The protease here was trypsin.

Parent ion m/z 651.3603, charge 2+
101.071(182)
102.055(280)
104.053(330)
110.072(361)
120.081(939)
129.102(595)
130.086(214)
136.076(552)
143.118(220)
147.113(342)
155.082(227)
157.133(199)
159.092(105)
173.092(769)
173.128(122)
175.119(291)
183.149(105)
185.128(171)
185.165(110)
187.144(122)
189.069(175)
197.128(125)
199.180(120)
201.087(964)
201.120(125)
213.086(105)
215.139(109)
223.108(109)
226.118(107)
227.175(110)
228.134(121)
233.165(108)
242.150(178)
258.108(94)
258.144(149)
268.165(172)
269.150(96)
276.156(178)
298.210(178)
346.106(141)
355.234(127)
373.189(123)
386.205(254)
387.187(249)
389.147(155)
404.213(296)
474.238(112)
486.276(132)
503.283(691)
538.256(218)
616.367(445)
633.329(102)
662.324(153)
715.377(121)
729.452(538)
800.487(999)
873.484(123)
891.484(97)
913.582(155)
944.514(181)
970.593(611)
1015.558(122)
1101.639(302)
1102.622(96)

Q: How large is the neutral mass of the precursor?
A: Neutral mass = 2 × (m/z − 1.00728) = 1300.706 Da.

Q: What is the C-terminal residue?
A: Lysine, K.

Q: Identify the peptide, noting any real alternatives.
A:
  AEMGLALIVQEK | 0.99

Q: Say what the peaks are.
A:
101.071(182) Q immonium
102.055(280) E immonium
104.053(330) M immonium
110.072(361) unassigned
120.081(939) unassigned
129.102(595) y1-H2O
130.086(214) y1-NH3
136.076(552) unassigned
143.118(220) unassigned
147.113(342) y1
155.082(227) unassigned
157.133(199) internal-LA-CO
159.092(105) unassigned
173.092(769) a2
173.128(122) unassigned
175.119(291) unassigned
183.149(105) unassigned
185.128(171) internal-LA
185.165(110) unassigned
187.144(122) unassigned
189.069(175) internal-MG
197.128(125) unassigned
199.180(120) internal-LI-CO
201.087(964) b2
201.120(125) unassigned
213.086(105) unassigned
215.139(109) unassigned
223.108(109) unassigned
226.118(107) unassigned
227.175(110) internal-LI
228.134(121) internal-VQ
233.165(108) unassigned
242.150(178) internal-GLA
258.108(94) internal-QE
258.144(149) y2-H2O
268.165(172) unassigned
269.150(96) unassigned
276.156(178) y2
298.210(178) internal-LAL
346.106(141) unassigned
355.234(127) internal-GLAL
373.189(123) internal-MGLA
386.205(254) y3-H2O
387.187(249) y3-NH3
389.147(155) b4
404.213(296) y3
474.238(112) unassigned
486.276(132) unassigned
503.283(691) y4
538.256(218) unassigned
616.367(445) y5
633.329(102) unassigned
662.324(153) unassigned
715.377(121) unassigned
729.452(538) y6
800.487(999) y7
873.484(123) unassigned
891.484(97) unassigned
913.582(155) unassigned
944.514(181) unassigned
970.593(611) y9
1015.558(122) unassigned
1101.639(302) y10
1102.622(96) unassigned